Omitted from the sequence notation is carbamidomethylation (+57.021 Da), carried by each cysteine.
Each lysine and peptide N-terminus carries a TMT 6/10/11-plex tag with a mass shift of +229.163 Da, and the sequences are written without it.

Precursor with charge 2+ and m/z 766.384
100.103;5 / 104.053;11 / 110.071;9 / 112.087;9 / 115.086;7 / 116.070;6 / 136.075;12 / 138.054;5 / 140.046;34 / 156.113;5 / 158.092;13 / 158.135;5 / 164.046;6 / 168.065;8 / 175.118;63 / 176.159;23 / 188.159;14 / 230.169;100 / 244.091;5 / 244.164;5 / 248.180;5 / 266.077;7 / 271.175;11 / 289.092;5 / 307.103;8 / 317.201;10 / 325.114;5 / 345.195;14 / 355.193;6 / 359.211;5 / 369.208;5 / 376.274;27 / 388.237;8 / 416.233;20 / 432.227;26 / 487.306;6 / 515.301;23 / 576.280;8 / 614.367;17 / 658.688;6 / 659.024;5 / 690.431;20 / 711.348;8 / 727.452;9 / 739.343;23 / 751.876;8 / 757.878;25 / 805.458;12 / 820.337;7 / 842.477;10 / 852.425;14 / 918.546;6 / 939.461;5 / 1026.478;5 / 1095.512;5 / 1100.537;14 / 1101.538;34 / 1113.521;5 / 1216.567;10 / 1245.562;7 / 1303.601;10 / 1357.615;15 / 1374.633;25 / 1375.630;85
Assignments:
* 104.053 = imm M
* 112.087 = imm R-NH3
* 136.075 = imm Y
* 158.092 = y1-NH3
* 175.118 = y1
* 230.169 = whole tag
* 271.175 = y2-NH3
* 317.201 = b1
* 432.227 = b2
* 576.280 = b4
* 711.348 = a5
* 739.343 = b5
* 852.425 = b6
* 939.461 = b7
* 1095.512 = b9-H2O
* 1100.537 = y10
* 1113.521 = b9
Top candidate: SDSGYISSSMLR
Probability: 99%
Modified residues: only the fixed ones
Formula: C61[13C]4H107N16[15N]O23S
Theoretical neutral mass: 1530.7551 Da
Intensity explained: 36%
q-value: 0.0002
Protein match: EF-hand domain-containing protein (NEMVEDRAFT_v1g106088, A7S688)
Taxon: Nematostella vectensis
Precursor neutral mass: 1530.753 Da

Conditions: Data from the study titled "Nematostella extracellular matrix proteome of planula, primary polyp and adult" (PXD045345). The specimen is from Nematostella vectensis. Experimental condition: material: decellularized mesoglea (extracellular matrix). Digest: trypsin. MS/MS acquired on Q Exactive.